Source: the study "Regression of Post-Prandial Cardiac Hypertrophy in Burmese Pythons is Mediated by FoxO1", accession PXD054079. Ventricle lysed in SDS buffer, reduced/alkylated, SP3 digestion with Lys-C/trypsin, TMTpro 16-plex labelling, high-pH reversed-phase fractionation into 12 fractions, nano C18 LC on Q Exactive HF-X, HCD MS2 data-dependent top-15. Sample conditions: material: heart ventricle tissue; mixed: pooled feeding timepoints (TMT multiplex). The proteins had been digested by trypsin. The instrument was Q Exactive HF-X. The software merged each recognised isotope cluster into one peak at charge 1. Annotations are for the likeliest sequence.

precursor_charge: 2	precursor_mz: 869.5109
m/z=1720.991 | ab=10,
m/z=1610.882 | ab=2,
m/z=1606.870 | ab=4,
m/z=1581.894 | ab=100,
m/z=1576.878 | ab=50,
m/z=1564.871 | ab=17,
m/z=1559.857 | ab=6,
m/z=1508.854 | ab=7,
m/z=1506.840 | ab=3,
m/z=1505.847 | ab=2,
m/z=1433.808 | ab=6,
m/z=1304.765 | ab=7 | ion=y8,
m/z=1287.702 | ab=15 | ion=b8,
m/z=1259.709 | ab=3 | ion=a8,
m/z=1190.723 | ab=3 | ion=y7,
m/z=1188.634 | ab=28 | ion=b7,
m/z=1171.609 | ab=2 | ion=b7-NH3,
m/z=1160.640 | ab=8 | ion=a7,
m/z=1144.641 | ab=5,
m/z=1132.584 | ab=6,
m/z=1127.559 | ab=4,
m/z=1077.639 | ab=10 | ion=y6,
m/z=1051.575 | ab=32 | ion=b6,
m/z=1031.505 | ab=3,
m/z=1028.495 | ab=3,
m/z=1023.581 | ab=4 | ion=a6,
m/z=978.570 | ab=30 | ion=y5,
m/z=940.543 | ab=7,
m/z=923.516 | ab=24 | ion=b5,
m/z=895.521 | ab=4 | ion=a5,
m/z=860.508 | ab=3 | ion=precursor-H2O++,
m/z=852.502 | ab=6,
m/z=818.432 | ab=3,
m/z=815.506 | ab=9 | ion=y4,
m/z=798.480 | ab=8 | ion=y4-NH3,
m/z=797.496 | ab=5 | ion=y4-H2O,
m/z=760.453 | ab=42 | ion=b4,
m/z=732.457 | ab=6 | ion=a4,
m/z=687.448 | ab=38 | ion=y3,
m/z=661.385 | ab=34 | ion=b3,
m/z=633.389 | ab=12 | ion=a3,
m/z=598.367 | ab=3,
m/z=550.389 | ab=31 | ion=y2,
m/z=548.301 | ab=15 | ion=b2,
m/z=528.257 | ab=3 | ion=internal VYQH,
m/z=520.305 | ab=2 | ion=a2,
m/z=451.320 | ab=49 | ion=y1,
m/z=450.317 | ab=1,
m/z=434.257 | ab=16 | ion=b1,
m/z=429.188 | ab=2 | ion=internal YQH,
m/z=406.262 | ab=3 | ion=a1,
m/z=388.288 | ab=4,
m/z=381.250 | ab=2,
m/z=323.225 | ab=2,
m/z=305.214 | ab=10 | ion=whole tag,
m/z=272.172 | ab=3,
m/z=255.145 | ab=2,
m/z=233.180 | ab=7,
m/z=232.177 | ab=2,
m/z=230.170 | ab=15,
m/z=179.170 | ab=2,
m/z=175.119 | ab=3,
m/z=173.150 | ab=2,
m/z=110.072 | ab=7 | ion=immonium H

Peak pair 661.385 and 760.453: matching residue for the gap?
The difference is 99.068, which corresponds to valine (V), residue mass 99.068.

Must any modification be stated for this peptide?
Yes, list a TMTpro tag on the N-terminus and a TMTpro tag on K9.

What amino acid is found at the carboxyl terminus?
It is lysine (K).

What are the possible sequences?
(+304.21)-ENLVYQHVK(+304.21)
Confidence: very strong
Close rivals: n/a

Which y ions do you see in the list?
y1, y2, y3, y4, y5, y6, y7 and y8.

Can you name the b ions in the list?
b1, b2, b3, b4, b5, b6, b7 and b8.

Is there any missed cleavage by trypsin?
No site was missed.

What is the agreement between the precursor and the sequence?
The computed m/z is 869.5108; the error is therefore +0.1 ppm.